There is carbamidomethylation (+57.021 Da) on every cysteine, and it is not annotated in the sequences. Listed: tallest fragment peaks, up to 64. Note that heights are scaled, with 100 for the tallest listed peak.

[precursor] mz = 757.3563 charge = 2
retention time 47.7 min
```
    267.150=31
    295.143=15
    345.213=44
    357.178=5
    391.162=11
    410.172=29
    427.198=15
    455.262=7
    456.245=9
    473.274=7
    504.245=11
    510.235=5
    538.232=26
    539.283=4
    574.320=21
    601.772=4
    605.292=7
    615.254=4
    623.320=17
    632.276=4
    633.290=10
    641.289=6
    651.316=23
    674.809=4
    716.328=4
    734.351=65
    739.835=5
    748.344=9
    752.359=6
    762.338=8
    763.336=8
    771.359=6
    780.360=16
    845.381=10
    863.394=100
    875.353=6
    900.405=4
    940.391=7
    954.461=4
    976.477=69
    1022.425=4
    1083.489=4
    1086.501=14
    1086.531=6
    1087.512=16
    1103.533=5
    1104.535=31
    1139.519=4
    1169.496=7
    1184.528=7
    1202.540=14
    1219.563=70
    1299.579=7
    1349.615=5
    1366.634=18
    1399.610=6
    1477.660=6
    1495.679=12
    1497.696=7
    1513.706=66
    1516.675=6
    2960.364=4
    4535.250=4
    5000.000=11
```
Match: FFDQLECTQPTK (firm, 99%)
Modifications: only the fixed ones
Chemical formula: C67H100N16O22S
Monoisotopic mass: 1512.6919 Da
Precursor mass error: +4.1 ppm
Precursor neutral mass: 1512.698 Da
Marked peaks: 267.150 = a2 | 295.143 = b2 | 345.213 = y3 | 357.178 = int DQL | 391.162 = int FDQ | 410.172 = b3 | 455.262 = y4-H2O | 456.245 = y4-NH3 | 473.274 = y4 | 504.245 = int FDQL | 510.235 = a4 | 538.232 = b4 | 574.320 = y5 | 601.772 = y10-NH3++ | 623.320 = a5 | 651.316 = b5 | 674.809 = y11-H2O++ | 734.351 = y6 | 748.344 = p-H2O++ | 752.359 = a6 | 762.338 = b6-H2O | 763.336 = b6-NH3 | 780.360 = b6 | 845.381 = y7-H2O | 863.394 = y7 | 940.391 = b7 | 976.477 = y8 | 1086.531 = y9-H2O | 1087.512 = y9-NH3 | 1104.535 = y9 | 1169.496 = b9 | 1202.540 = y10-NH3 | 1219.563 = y10 | 1349.615 = y11-NH3 | 1366.634 = y11 | 1513.706 = p

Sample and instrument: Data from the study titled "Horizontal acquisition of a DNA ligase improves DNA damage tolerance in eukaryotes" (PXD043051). Sample origin: Adineta vaga. Sample conditions: material: whole animal soluble protein extract. The protease here was trypsin. Instrument = timsTOF Pro.